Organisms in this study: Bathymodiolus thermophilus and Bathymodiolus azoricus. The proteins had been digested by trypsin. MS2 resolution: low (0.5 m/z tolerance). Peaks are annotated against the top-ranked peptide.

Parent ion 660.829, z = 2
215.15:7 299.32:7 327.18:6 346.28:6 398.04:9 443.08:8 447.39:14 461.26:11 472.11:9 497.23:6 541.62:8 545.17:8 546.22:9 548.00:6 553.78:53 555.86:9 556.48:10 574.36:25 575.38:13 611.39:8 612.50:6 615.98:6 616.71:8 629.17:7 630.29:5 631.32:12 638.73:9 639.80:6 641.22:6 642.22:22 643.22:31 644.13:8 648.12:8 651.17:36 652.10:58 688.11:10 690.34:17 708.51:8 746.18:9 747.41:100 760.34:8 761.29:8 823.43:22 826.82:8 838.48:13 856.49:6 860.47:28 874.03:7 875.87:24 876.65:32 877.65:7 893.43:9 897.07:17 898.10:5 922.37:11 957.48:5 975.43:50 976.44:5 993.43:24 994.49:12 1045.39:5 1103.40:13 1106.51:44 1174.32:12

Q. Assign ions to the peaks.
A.
447.39 → y4+
690.34 → y6+
747.41 → y7+
860.47 → y8+
975.43 → y9+
1106.51 → y10+
553.78 → y10++
215.15 → b2+
461.26 → b4+
574.36 → b5+
631.32 → b6+
1103.40 → b10+
856.49 → b8-H2O+
546.22 → a5+
652.10 → p-H2O++
976.44 → y9+ M+1

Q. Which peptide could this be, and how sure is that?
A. TLMDLGDQTQAK
Match confidence: 0.99

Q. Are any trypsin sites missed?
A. No missed sites.